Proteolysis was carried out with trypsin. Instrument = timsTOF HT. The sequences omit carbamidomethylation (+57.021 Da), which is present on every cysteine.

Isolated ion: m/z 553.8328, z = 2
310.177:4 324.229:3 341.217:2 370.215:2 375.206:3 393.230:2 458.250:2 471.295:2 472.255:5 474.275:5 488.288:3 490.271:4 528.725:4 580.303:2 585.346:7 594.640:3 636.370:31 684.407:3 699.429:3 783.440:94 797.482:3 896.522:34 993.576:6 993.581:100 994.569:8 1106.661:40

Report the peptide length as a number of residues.
It contains 10 residues.

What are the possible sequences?
LPIFGGIVYK, probability 99%

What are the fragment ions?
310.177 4 y2
324.229 3 b3
341.217 2 ?
370.215 2 ?
375.206 3 ?
393.230 2 ?
458.250 2 ?
471.295 2 b4
472.255 5 int. PIFGG
474.275 5 ?
488.288 3 ?
490.271 4 ?
528.725 4 ?
580.303 2 ?
585.346 7 b6
594.640 3 ?
636.370 31 y6
684.407 3 ?
699.429 3 ?
783.440 94 y7
797.482 3 b8
896.522 34 y8
993.576 6 y9
993.581 100 ?
994.569 8 ?
1106.661 40 precursor

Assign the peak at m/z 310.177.
mz=310.177; ion=y2; description=the last 2 residues (YK), charge 1+

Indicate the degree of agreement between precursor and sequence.
A theoretical m/z of 553.8341 puts the error at -2.3 ppm.

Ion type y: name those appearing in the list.
y2, y6, y7, y8 and y9.